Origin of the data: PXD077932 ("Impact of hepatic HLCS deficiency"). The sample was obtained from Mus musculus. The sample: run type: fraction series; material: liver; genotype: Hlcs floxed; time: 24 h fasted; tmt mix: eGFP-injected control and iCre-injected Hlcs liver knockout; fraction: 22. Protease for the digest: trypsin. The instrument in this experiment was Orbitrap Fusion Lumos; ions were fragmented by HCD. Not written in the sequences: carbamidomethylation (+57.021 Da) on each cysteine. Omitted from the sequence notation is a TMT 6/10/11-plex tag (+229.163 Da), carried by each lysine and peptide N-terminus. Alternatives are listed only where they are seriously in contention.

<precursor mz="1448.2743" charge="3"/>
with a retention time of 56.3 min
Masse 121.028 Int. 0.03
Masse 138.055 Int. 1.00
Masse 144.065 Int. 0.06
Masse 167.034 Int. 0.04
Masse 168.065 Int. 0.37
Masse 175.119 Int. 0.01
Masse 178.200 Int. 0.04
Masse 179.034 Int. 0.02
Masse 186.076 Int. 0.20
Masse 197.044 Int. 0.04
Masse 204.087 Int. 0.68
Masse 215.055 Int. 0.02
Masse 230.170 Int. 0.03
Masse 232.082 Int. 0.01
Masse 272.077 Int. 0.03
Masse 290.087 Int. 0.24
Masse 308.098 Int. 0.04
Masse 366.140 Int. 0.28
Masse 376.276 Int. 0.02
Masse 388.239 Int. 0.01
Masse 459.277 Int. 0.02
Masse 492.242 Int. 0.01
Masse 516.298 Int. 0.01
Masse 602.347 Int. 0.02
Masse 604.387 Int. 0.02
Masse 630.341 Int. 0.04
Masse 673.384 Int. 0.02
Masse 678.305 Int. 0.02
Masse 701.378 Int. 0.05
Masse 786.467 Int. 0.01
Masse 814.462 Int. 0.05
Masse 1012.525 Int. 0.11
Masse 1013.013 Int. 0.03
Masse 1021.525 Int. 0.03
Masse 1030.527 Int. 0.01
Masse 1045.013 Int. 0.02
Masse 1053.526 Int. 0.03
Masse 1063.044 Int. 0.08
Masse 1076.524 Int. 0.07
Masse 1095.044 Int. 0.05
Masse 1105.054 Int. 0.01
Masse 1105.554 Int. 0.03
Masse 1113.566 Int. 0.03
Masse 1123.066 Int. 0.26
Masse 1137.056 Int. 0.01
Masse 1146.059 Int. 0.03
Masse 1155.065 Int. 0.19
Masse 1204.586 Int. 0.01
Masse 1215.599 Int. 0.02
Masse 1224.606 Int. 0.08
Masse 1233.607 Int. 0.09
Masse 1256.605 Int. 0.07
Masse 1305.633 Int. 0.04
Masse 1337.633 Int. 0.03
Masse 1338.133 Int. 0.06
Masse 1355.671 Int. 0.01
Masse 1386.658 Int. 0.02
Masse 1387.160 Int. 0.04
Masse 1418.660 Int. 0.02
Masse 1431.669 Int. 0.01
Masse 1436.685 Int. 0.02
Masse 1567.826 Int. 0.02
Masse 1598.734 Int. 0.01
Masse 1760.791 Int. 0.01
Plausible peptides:
1. GTAGNALM(ox)DGASQLVGEN(HexNAc4Hex5NeuGc2)R, probability 0.90
Mods: oxidation on M8 and an N-glycan of composition HexNAc4Hex5NeuGc2 on N18
Calculated monoisotopic mass: 4341.7997 Da
Precursor mass error: +0.3 ppm
Share of listed intensity explained: 75%
Source protein: Fibrinogen beta chain (Fgb, Q8K0E8)
Protein positions: 367-385
Species: Mus musculus
Observed mass: 4341.801 Da
Ions assigned:
Masse 121.028 Int. 0.03 none
Masse 138.055 Int. 1.00 oxonium HexNAc fragment
Masse 144.065 Int. 0.06 oxonium HexNAc fragment
Masse 167.034 Int. 0.04 none
Masse 168.065 Int. 0.37 oxonium HexNAc-2H2O
Masse 175.119 Int. 0.01 y_1
Masse 178.200 Int. 0.04 none
Masse 179.034 Int. 0.02 none
Masse 186.076 Int. 0.20 oxonium HexNAc-H2O
Masse 197.044 Int. 0.04 none
Masse 204.087 Int. 0.68 oxonium HexNAc
Masse 215.055 Int. 0.02 none
Masse 230.170 Int. 0.03 whole tag
Masse 232.082 Int. 0.01 none
Masse 272.077 Int. 0.03 none
Masse 290.087 Int. 0.24 oxonium NeuGc-H2O
Masse 308.098 Int. 0.04 oxonium NeuGc
Masse 366.140 Int. 0.28 oxonium HexHexNAc
Masse 376.276 Int. 0.02 none
Masse 388.239 Int. 0.01 b_2
Masse 459.277 Int. 0.02 b_3
Masse 492.242 Int. 0.01 none
Masse 516.298 Int. 0.01 b_4
Masse 602.347 Int. 0.02 a_5
Masse 604.387 Int. 0.02 none
Masse 630.341 Int. 0.04 b_5
Masse 673.384 Int. 0.02 a_6
Masse 678.305 Int. 0.02 none
Masse 701.378 Int. 0.05 b_6
Masse 786.467 Int. 0.01 a_7
Masse 814.462 Int. 0.05 b_7
Masse 1012.525 Int. 0.11 y_10-H2O
Masse 1013.013 Int. 0.03 none
Masse 1021.525 Int. 0.03 none
Masse 1030.527 Int. 0.01 y_10
Masse 1045.013 Int. 0.02 none
Masse 1053.526 Int. 0.03 Y0^2
Masse 1063.044 Int. 0.08 none
Masse 1076.524 Int. 0.07 b_9
Masse 1095.044 Int. 0.05 none
Masse 1105.054 Int. 0.01 none
Masse 1105.554 Int. 0.03 none
Masse 1113.566 Int. 0.03 none
Masse 1123.066 Int. 0.26 none
Masse 1137.056 Int. 0.01 none
Masse 1146.059 Int. 0.03 none
Masse 1155.065 Int. 0.19 Y1^2
Masse 1204.586 Int. 0.01 b_11
Masse 1215.599 Int. 0.02 none
Masse 1224.606 Int. 0.08 none
Masse 1233.607 Int. 0.09 none
Masse 1256.605 Int. 0.07 Y2^2
Masse 1305.633 Int. 0.04 none
Masse 1337.633 Int. 0.03 Y3^2
Masse 1338.133 Int. 0.06 Y3^2+i
Masse 1355.671 Int. 0.01 b_13-CH4SO
Masse 1386.658 Int. 0.02 none
Masse 1387.160 Int. 0.04 none
Masse 1418.660 Int. 0.02 Y4^2
Masse 1431.669 Int. 0.01 none
Masse 1436.685 Int. 0.02 none
Masse 1567.826 Int. 0.02 b_15-CH4SO
Masse 1598.734 Int. 0.01 none
Masse 1760.791 Int. 0.01 none